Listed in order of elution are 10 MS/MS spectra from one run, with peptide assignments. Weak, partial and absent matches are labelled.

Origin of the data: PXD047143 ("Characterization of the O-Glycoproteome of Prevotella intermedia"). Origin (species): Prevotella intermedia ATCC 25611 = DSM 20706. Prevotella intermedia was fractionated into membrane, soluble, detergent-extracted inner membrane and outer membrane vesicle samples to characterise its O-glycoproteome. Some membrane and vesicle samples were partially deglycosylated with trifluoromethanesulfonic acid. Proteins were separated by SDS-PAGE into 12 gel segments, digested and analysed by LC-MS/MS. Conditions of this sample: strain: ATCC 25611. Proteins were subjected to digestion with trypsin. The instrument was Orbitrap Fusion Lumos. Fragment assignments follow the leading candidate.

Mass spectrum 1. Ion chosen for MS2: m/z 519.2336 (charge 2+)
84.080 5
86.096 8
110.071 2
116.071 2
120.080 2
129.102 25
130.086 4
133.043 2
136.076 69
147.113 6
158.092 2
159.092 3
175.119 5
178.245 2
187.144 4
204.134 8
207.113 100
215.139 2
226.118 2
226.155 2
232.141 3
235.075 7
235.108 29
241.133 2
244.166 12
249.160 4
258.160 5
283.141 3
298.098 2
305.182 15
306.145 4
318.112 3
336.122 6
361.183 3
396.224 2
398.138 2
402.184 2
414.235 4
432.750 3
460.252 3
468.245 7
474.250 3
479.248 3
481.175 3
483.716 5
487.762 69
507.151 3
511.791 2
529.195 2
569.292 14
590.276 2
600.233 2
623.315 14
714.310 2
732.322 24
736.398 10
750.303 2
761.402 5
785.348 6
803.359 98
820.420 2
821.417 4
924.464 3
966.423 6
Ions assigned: [(84.080, "K-NH3 immonium"), (129.102, "y1-H2O"), (130.086, "y1-NH3"), (136.076, "Y immonium"), (147.113, "y1"), (204.134, "y2"), (207.113, "a2"), (235.075, "int AM(diox)"), (235.108, "b2"), (305.182, "y3"), (306.145, "b3"), (318.112, "int AM(diox)T-H2O"), (336.122, "int AM(diox)T"), (398.138, "int YAM(diox)"), (402.184, "y7^2"), (468.245, "y4"), (483.716, "y8^2"), (529.195, "int M(diox)TYT"), (569.292, "y5"), (714.310, "y6-H2O"), (732.322, "y6"), (785.348, "y7-H2O"), (803.359, "y7"), (966.423, "y8")]
Proposed peptide: AYAM(diox)TYTGK
Chance of being right: 0.90
Not ruled out: -

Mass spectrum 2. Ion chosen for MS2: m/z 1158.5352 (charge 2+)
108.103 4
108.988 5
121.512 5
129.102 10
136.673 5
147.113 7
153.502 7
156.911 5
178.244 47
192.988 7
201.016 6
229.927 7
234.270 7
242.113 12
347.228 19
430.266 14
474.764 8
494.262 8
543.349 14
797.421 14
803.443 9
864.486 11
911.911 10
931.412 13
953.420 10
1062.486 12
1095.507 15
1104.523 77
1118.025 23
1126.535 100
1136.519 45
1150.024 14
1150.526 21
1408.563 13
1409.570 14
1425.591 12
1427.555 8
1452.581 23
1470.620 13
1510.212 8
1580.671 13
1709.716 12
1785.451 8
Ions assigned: [(129.102, "y1-H2O"), (147.113, "y1"), (242.113, "b2"), (347.228, "y3"), (430.266, "y4-CH4SO"), (494.262, "y4"), (543.349, "y5-CH4SO"), (864.486, "y7"), (911.911, "b15^2"), (1126.535, "parent-CH4SO^2"), (1150.024, "parent-NH3^2"), (1150.526, "parent-NH3^2 13C"), (1452.581, "b12"), (1580.671, "b13"), (1709.716, "b14")]
Proposed peptide: (+26)-TNSESDREYTNEKELM(ox)SLK
Chance of being right: 0.30
Not ruled out: -

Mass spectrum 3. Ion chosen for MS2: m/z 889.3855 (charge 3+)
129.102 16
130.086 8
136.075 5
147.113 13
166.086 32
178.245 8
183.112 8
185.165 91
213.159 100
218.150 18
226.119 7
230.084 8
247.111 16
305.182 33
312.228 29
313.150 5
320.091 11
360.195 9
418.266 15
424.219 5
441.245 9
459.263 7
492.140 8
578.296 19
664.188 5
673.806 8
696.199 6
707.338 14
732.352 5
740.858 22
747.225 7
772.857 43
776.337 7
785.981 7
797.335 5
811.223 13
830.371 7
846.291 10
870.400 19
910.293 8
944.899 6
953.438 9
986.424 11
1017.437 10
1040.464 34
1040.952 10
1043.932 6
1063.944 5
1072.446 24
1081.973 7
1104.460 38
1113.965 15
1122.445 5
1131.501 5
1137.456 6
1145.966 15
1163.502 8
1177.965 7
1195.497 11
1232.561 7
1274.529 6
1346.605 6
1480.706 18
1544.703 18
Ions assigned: [(129.102, "y1-H2O"), (130.086, "y1-NH3"), (136.075, "Y immonium"), (147.113, "y1"), (185.165, "a2"), (213.159, "b2"), (218.150, "y2"), (305.182, "y3"), (312.228, "b3"), (313.150, "int PTN"), (418.266, "y4"), (441.245, "int PTNK"), (578.296, "y5"), (673.806, "y11^2"), (707.338, "y6"), (740.858, "y13-CH4SO^2"), (772.857, "y13^2"), (830.371, "y14^2"), (870.400, "y7"), (944.899, "y16^2"), (953.438, "y8-CH4SO"), (1017.437, "y8"), (1040.464, "y9-CH4SO"), (1104.460, "y9"), (1122.445, "b10"), (1145.966, "y20-CH4SO^2"), (1177.965, "y20^2"), (1232.561, "y10"), (1346.605, "y11"), (1480.706, "y13-CH4SO"), (1544.703, "y13")]
Proposed peptide: VLVMGDM(diox)NDDPTNKSM(ox)YEC(cam)LSAK
Chance of being right: 0.50
Not ruled out: VLVM(diox)GDMNDDPTNKSM(ox)YEC(cam)LSAK (prob. 0.35)
Positional isomers that this scan does not fully resolve.

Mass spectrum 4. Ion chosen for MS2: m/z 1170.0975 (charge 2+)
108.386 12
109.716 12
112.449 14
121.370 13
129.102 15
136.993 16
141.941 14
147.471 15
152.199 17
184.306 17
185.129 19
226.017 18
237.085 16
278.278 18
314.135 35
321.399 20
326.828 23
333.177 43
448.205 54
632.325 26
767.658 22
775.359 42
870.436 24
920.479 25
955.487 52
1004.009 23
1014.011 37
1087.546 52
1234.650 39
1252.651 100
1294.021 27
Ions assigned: [(129.102, "y1-H2O"), (185.129, "b2"), (314.135, "int PTD"), (333.177, "y3"), (448.205, "y4"), (632.325, "y6"), (955.487, "y9"), (1004.009, "b19^2"), (1014.011, "y19^2"), (1087.546, "b10"), (1234.650, "y12-H2O"), (1252.651, "y12")]
Proposed peptide: IAQPTDAKFDPSIHSVALN(deam)GEK
Chance of being right: 0.90
Not ruled out: -

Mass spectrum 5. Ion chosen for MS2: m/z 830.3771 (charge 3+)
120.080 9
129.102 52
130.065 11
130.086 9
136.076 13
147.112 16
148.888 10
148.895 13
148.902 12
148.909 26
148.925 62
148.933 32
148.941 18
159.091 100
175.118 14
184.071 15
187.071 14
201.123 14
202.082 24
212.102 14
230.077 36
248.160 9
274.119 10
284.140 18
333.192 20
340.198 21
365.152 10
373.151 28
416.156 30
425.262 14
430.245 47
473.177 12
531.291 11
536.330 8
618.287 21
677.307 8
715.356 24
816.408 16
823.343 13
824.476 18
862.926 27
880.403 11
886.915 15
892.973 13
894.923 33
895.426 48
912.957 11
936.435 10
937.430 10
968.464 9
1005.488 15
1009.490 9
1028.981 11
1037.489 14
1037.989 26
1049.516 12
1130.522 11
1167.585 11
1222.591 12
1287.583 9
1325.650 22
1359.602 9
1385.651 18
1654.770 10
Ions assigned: [(129.102, "y1-H2O"), (130.086, "y1-NH3"), (136.076, "Y immonium"), (147.112, "y1"), (159.091, "W immonium"), (202.082, "a2"), (230.077, "b2"), (333.192, "y2"), (340.198, "int PNK"), (373.151, "int WGE"), (416.156, "b3"), (430.245, "y3"), (473.177, "b4"), (531.291, "y4"), (618.287, "int PNKYD"), (880.403, "y6"), (894.923, "y13^2"), (895.426, "y13^2 13C"), (1028.981, "y16-NH3^2"), (1037.489, "y16^2"), (1037.989, "y16^2 13C"), (1130.522, "y17^2")]
Proposed peptide: NDWGEVPNKYDYKM(diox)WTPWK
Chance of being right: 0.55
Not ruled out: NDWGEVPNKYDYKMW(diox)TPWK (prob. 0.35)
Positional isomers that this scan does not fully resolve.

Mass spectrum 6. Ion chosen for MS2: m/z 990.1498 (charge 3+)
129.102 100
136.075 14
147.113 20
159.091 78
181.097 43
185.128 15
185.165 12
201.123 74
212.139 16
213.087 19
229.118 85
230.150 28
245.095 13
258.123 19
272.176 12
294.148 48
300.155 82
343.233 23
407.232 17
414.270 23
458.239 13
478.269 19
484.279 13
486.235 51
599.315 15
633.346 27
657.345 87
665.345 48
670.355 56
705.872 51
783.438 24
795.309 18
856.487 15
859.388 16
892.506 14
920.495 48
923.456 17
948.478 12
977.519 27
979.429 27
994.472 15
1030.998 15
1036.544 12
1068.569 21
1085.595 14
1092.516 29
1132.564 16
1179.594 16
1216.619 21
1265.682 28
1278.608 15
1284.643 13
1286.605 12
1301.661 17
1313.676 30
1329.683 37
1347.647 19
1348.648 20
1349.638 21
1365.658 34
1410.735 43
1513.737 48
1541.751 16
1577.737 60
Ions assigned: [(129.102, "y1-H2O"), (147.113, "y1"), (159.091, "W immonium"), (185.165, "a2"), (657.345, "y13^2"), (705.872, "y14^2"), (1132.564, "y21-H2O^2"), (1216.619, "y12"), (1313.676, "y13"), (1410.735, "y14")]
Proposed peptide: VLSEEEKQEN(deam)EELPPPTNVWLTGGSGK
Chance of being right: 0.35
Not ruled out: VLSEEEKQ(deam)ENEELPPPTNVWLTGGSGK (prob. 0.20)

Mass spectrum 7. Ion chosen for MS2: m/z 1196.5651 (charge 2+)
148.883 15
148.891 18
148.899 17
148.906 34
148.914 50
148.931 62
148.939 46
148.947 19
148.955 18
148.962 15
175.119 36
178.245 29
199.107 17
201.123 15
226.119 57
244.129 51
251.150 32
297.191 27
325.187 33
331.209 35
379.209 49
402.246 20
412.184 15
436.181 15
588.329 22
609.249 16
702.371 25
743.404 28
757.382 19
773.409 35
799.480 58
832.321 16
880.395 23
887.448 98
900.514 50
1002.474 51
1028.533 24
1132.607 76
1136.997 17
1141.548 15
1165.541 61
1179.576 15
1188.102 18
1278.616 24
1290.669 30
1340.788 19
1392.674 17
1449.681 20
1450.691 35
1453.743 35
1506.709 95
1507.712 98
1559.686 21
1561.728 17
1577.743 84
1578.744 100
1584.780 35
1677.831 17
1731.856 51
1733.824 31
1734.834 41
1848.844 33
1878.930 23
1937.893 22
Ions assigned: [(175.119, "y1"), (226.119, "b3-H2O"), (244.129, "b3"), (325.187, "b4-H2O"), (331.209, "y3"), (402.246, "y4"), (588.329, "y5"), (702.371, "y6"), (773.409, "y7"), (887.448, "y8"), (1002.474, "y9"), (1165.541, "y10"), (1278.616, "y11"), (1392.674, "y12"), (1449.681, "y13"), (1506.709, "y14"), (1507.712, "y14 13C"), (1577.743, "y15"), (1578.744, "y15 13C"), (1733.824, "y17"), (1734.834, "y17 13C"), (1848.844, "y18")]
Proposed peptide: AATVNSN(deam)GVAGGNLYDNANWAGVR
Chance of being right: 0.90
Not ruled out: -

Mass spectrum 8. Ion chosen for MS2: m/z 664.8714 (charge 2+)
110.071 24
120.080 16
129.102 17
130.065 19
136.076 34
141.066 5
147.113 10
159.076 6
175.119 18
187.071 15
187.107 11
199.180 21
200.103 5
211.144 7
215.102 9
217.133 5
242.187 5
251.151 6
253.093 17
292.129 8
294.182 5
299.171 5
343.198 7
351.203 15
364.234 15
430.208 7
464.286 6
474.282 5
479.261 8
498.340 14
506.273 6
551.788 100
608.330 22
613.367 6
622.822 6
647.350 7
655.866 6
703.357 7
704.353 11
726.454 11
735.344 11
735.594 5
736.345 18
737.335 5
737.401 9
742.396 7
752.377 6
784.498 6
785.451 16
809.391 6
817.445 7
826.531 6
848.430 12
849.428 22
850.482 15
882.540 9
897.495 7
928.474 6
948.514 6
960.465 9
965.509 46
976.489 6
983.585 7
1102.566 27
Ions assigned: [(110.071, "H immonium"), (120.080, "F immonium"), (129.102, "y1-H2O"), (147.113, "y1"), (199.180, "a2"), (251.151, "int LH"), (253.093, "int HD"), (294.182, "y2"), (351.203, "y3"), (364.234, "b3"), (464.286, "y4"), (479.261, "b4"), (551.788, "y9^2"), (608.330, "y10^2"), (655.866, "parent-H2O^2"), (737.401, "y6"), (850.482, "y7"), (965.509, "y8"), (1102.566, "y9")]
Proposed peptide: ILHDISWLGFK
Chance of being right: 0.99
Not ruled out: -

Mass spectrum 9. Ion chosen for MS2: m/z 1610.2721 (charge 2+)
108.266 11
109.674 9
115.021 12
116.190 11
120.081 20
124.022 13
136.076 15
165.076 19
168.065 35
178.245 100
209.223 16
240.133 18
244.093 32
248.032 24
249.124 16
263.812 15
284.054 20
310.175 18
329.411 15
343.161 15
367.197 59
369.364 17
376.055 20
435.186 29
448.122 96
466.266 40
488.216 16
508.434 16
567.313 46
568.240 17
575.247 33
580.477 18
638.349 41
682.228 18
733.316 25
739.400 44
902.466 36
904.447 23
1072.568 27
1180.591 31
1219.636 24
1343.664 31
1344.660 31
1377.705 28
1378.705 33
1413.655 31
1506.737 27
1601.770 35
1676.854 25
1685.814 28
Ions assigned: [(120.081, "F immonium"), (136.076, "Y immonium"), (249.124, "b2"), (310.175, "y2"), (367.197, "y3"), (435.186, "b4"), (466.266, "y4"), (488.216, "b5-H2O"), (567.313, "y5"), (575.247, "b6-H2O"), (638.349, "y6"), (733.316, "b8-H2O"), (739.400, "y7"), (902.466, "y8"), (1072.568, "y10"), (1219.636, "y11"), (1377.705, "y13"), (1378.705, "y13 13C"), (1413.655, "b13"), (1506.737, "y14"), (1676.854, "y16")]
Proposed peptide: FTADASASIYEKEEGIEGTFGLYTATVGYK with an M+1 precursor
Chance of being right: 0.99
Not ruled out: -

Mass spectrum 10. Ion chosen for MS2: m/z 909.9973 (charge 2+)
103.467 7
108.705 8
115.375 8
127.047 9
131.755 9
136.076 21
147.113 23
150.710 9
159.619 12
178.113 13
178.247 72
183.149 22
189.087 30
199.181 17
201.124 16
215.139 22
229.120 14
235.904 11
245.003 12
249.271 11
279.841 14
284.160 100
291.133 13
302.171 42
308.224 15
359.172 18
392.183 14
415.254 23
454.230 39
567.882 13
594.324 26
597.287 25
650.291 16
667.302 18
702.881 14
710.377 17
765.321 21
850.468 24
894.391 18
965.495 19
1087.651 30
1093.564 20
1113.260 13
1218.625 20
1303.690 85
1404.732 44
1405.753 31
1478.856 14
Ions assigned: [(136.076, "Y immonium"), (147.113, "y1"), (189.087, "b2"), (201.124, "int SL"), (215.139, "int IT"), (284.160, "b3-H2O"), (302.171, "b3"), (415.254, "b4"), (454.230, "int PIQD"), (594.324, "y5"), (597.287, "int PIQDE(me)"), (850.468, "y7"), (965.495, "y8"), (1303.690, "y11"), (1404.732, "y12")]
Proposed peptide: TSLITPIQDE(me)IYNAVK
Chance of being right: 0.85
Not ruled out: -